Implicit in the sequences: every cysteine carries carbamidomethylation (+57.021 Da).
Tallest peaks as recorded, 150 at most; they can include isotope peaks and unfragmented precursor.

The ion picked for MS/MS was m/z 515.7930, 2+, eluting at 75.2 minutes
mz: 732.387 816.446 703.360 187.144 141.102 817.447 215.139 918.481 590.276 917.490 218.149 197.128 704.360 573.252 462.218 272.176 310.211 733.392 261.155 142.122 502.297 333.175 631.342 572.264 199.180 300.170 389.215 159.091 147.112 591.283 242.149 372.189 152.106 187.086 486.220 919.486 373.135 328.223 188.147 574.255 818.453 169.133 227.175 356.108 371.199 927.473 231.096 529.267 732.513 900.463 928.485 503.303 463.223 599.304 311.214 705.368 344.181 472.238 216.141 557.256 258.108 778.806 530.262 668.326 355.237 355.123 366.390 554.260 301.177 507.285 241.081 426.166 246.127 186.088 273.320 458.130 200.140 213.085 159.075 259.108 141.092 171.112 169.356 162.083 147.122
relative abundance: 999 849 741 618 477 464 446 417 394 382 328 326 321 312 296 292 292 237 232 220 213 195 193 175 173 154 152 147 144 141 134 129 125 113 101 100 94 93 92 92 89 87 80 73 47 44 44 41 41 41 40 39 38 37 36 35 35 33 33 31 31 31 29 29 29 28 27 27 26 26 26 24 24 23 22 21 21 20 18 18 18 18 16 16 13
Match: LTLLQEDAK [0.99]
Error: +0.8 ppm | Cleavages seen: 8 of 8 | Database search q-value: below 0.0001 | Measured neutral mass: 1029.571 Da
Fragment ions: 147.112 is y1, 187.144 is a2, 188.147 is a2 M+1, 197.128 is b2-H2O, 199.180 is int. LL-CO, 200.140 is y2-H2O, 215.139 is b2, 216.141 is b2 M+1, 218.149 is y2, 227.175 is int. LL, 242.149 is int. LQ, 258.108 is int. QE, 310.211 is b3-H2O, 311.214 is b3-H2O M+1, 328.223 is b3, 333.175 is y3, 355.123 is int. QED-H2O, 373.135 is int. QED, 462.218 is y4, 463.223 is y4 M+1, 486.220 is int. LQED, 572.264 is y5-H2O, 573.252 is y5-NH3, 574.255 is y5-NH3 M+1, 590.276 is y5, 591.283 is y5 M+1, 703.360 is y6, 704.360 is y6 M+1, 705.368 is y6 M+2, 816.446 is y7, 817.447 is y7 M+1, 818.453 is y7 M+2, 900.463 is y8-NH3, 917.490 is y8
Likely co-fragmented peptide: LWTEIQGGK/2 at m/z 516.28, with 261.155 is y3, 300.170 is b2, 389.215 is y4, 502.297 is y5, 530.262 is b4, 631.342 is y6, 732.387 is y7

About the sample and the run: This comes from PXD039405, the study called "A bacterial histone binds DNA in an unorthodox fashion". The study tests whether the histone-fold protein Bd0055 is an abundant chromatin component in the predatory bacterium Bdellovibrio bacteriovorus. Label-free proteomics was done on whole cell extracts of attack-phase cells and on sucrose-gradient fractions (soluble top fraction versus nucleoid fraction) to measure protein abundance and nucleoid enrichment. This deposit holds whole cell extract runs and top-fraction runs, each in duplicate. The sample: organism: Bdellovibrio bacteriovorus; material: cells; extract: whole cell extract; method: Q Exactive, HCD, 120 min gradient. Protease used: trypsin. Fragmentation: HCD.